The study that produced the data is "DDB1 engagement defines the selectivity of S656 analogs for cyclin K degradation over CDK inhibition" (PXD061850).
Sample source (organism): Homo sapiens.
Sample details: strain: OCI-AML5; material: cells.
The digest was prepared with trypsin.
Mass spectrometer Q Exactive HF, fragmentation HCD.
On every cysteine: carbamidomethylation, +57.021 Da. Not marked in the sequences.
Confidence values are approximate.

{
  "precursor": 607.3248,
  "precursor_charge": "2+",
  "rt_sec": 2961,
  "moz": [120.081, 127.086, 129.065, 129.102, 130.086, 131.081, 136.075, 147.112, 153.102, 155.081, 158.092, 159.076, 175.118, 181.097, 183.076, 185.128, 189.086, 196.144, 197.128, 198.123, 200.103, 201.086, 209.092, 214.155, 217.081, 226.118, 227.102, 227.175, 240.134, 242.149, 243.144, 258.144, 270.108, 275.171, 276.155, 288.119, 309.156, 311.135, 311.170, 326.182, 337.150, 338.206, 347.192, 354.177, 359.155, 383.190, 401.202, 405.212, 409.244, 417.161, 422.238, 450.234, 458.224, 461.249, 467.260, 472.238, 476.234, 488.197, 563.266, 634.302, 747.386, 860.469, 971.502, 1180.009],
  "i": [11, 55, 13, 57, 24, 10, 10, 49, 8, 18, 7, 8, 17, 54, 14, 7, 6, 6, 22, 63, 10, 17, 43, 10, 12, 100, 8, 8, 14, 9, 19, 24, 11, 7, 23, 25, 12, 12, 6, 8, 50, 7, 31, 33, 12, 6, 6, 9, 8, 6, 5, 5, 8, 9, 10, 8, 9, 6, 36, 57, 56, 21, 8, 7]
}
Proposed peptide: [Delta:H(2)C(2)]-QAQILASEAEK 85%; else other 15%
Modifications: an acetaldehyde adduct on the N-terminus
Theoretical neutral mass: 1212.6350 Da
Precursor error: +0.0 ppm
Bonds covered: 10 of 10
Fragment matches:
- a1, 127.086
- y1-18, 129.102
- y1-17, 130.086
- int(AS-28), 131.081
- y1, 147.112
- b1, 155.081
- int(AS), 159.076
- int(EA-18), 183.076
- int(LA), 185.128
- int(SE-28), 189.086
- a2, 198.123
- int(AQ), 200.103
- int(EA), 201.086
- b2-17, 209.092
- int(QI-28), 214.155
- int(SE), 217.081
- b2, 226.118
- int(IL), 227.175
- int(QI), 242.149
- y2-18, 258.144
- int(ASE-18), 270.108
- y2, 276.155
- int(ASE), 288.119
- a3, 326.182
- b3-17, 337.150
- y3, 347.192
- b3, 354.177
- int(ASEA), 359.155
- int(LASE), 401.202
- int(SEAE), 417.161
- b4-17, 450.234
- y4-18, 458.224
- b4, 467.260
- y4, 476.234
- y5, 563.266
- y6, 634.302
- y7, 747.386
- y8, 860.469
- y9-17, 971.502